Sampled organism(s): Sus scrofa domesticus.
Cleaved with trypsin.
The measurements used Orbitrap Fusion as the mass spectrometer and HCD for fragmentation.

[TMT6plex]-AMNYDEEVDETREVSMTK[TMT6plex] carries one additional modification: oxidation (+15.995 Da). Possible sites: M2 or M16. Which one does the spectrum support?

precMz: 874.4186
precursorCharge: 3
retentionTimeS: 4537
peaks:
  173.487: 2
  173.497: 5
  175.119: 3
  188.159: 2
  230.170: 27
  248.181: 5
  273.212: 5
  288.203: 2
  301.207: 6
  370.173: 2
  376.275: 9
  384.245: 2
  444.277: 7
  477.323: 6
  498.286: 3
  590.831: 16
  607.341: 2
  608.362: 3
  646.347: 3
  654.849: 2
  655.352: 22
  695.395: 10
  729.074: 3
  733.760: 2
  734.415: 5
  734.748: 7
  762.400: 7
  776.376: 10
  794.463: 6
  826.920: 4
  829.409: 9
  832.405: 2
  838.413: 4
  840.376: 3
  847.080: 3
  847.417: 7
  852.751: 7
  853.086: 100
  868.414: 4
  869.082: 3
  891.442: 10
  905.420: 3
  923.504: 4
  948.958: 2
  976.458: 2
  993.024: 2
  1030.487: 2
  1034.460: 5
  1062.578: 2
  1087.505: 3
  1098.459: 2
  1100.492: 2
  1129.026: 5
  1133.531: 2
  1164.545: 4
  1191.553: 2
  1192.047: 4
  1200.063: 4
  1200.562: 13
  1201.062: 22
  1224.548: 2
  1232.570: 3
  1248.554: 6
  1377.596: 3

Supporting ion data: y8++ at 590.831, y9++ at 655.352 and y13++ at 891.442. Fit: M2, not M16. The location is M2: [TMT6plex]-AM[Oxidation]NYDEEVDETREVSMTK[TMT6plex].

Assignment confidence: almost certain
Interpreted peaks:
230.17: cleaved tag
273.21: a1
301.21: b1
376.28: y1
384.25: b2-CH4SO
477.32: y2
498.29: b3-CH4SO
590.83: y8++
608.36: y3
646.35: y9-H2O++
655.35: y9++
695.40: y4
762.40: y11++
776.38: b5-CH4SO
794.46: y5
826.92: y12++
840.38: b5
853.09: precursor-CH4SO+++
868.41: precursor-H2O+++
891.44: y13++
905.42: b6-CH4SO
923.50: y6
948.96: y14++
1030.49: y15++
1034.46: b7-CH4SO
1062.58: y7-NH3
1087.51: y16++
1098.46: b7
1133.53: b8-CH4SO
1248.55: b9-CH4SO
1377.60: b10-CH4SO